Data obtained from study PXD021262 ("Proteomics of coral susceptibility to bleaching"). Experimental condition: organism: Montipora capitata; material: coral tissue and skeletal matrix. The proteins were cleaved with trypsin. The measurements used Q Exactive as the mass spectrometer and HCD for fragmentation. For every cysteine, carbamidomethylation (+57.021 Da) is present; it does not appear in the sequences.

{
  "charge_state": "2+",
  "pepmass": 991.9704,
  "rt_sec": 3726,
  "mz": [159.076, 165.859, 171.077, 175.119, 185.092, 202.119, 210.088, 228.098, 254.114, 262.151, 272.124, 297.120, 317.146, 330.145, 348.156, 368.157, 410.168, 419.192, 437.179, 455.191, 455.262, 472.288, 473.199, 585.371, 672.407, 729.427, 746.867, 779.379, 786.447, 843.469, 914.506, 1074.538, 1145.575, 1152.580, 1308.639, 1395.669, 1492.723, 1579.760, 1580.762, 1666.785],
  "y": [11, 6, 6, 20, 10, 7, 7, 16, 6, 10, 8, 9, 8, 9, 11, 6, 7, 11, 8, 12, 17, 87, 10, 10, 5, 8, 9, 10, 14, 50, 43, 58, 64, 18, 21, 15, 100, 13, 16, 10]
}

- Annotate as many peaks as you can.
  y1 175.119; y2 262.151; y4 472.288; y5 585.371; y6 672.407; y7 729.427; y8 786.447; y9 843.469; y10 914.506; y11 1074.538; y12 1145.575; y13 1308.639; y14 1395.669; y15 1492.723; y15++ 746.867; y16 1579.760; y17 1666.785; b2 159.076; b4 317.146; y4-NH3 455.262; b6-H2O 473.199; internal SP 185.092; internal SSP-H2O 254.114; internal SSP 272.124; internal PSY-H2O 330.145; internal PSY 348.156; internal PSYA 419.192; y16 isotope 1580.762

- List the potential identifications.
  ASGTSSPSYACAGGGSIPLSR
Posterior probability: 99%